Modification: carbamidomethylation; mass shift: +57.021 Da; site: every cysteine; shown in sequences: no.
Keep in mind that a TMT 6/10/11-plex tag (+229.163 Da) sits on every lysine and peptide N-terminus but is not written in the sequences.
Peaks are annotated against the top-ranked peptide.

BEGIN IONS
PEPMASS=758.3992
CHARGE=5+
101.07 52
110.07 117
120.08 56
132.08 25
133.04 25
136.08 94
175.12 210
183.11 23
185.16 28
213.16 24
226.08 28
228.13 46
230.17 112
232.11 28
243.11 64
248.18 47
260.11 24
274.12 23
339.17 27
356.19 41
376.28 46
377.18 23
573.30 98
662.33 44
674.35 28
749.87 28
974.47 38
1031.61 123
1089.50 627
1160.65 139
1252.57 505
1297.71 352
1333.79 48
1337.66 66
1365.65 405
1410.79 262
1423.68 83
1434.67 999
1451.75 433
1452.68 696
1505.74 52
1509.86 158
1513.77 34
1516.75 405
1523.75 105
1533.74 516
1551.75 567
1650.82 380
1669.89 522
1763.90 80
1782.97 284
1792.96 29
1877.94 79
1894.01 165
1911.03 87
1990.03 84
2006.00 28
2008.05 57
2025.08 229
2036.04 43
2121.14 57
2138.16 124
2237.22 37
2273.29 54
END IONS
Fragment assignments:
- 175.12: y1 +R
- 377.18: y3 +SD
- 573.30: y5 +PV
- 674.35: y6 +T
- 1031.61: y7 +K
- 1160.65: y8 +E
- 1297.71: y9 +H
- 1410.79: y10 +L
- 1509.86: y11 +V
- 1669.89: y12 +C
- 1782.97: y13 +L
- 1911.03: y14 +Q
- 2025.08: y15 +N
- 2138.16: y16 +L
- 2237.22: y17 +V
- 974.47: b6
- 1089.50: b7 +D
- 1252.57: b8 +Y
- 1365.65: b9 +L
- 1452.68: b10 +S
- 1551.75: b11 +V
- 1650.82: b12 +V
- 1763.90: b13 +L
- 1877.94: b14 +N
- 2006.00: b15 +Q
- 1894.01: y14-NH3
- 2008.05: y15-NH3
- 2121.14: y16-NH3
- 1434.67: b10-H2O
- 1533.74: b11-H2O
- 1337.66: a9
- 1523.75: a11
- 185.16: internal-VL-CO
- 213.16: internal-VL
- 228.13: internal-LN
- 232.11: internal-CV-CO
- 243.11: internal-NQ
- 260.11: internal-CV
- 274.12: internal-LC
- 356.19: internal-LNQ
- 101.07: Q immonium
- 110.07: H immonium
- 133.04: C(cam) immonium
- 136.08: Y immonium
- 230.17: whole tag
Match: RMPCAEDYLSVVLNQLCVLHEKTPVSDR
Confidence: firm
Also possible: nothing close
Modifications: only the fixed ones | Chemical formula: C158[13C]8H273N43[15N]2O49S3 | Error: -0.8 ppm | Share of listed intensity explained: 85% | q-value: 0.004 | Source protein: Albumin (ALB, P02768) | Protein positions: 469-496 | Taxon: Homo sapiens | Precursor neutral mass: 3786.960 Da | Residues the ladder does not order: R1-E6, P24-V25, S26-D27

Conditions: Biological source: Homo sapiens. Cleavage enzyme: trypsin. Recorded on Q Exactive HF-X. Multiply charged fragments may be listed at their singly charged m/z, since the data were charge-deconvoluted.